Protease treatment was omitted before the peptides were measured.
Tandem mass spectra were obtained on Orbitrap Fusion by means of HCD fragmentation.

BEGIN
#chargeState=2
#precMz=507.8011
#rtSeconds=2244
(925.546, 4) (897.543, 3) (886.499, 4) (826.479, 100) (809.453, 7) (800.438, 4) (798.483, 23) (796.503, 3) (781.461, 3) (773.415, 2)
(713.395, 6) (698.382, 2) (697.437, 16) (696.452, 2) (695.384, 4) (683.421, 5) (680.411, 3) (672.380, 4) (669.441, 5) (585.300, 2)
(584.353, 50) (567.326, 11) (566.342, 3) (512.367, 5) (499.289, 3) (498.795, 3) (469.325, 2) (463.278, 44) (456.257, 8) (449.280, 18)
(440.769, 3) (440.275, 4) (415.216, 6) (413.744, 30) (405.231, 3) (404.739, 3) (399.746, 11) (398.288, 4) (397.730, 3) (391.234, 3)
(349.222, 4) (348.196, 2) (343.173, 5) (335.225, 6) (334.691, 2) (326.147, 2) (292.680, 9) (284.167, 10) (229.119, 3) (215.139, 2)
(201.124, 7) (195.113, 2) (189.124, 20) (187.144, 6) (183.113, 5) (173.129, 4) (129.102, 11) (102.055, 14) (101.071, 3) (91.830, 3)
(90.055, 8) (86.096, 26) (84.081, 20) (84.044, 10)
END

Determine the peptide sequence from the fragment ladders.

The precursor, m/z 507.8011 with charge state 2+, has neutral mass 1013.588 Da.

From a start of water plus a proton (19.018), the y ions read from the C-terminal end:
y1 90.055: +71.037 = A
y2 189.124: +99.069 = V
y? 773.415: +584.291 = a stretch of undetermined residues
y? 886.499: +113.084 = L/I
Delta mass, final y ion to intact peptide (MH+): 128.10 = K

b series read N-terminus first; origin at a proton (1.007):
b? 398.288: +397.281 = a stretch of undetermined residues
b? 469.325: +71.037 = A
b? 584.353: +115.028 = D
b? 697.437: +113.084 = L/I
b? 826.479: +129.042 = E
b? 925.546: +99.067 = V
Beyond the last b ion, up to the whole peptide (MH+, less water): 71.04 = A

b 398.288 plus y 773.415 differs from the neutral mass plus two protons by 156.10 = R

matched_peptide = KIRADIEVA; calculated_mass = 1013.587 Da. Telling L from I takes more than these masses.

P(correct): 99%
Labelled peaks:
mz,ion
826.479,b7
584.353,b5
463.278,b8^2+
413.744,b7^2+
86.096,imm. L/I
798.483,a7
84.081,imm. K-NH3
189.124,y2
697.437,b6
102.055,imm. E
567.326,b5-NH3
284.167,b5-NH3^2+
84.044,imm. E-H2O
292.680,b5^2+
456.257,int. IRAD
90.055,y1
809.453,b7-NH3
201.124,int. DI-CO
343.173,int. RAD
669.441,a6
925.546,b8
349.222,b6^2+
886.499,y8
398.288,b3
499.289,prec-NH3^2+
680.411,b6-NH3
405.231,b7-NH3^2+
229.119,int. DI
498.795,prec-H2O^2+
404.739,b7-H2O^2+
566.342,b5-H2O
773.415,y7
469.325,b4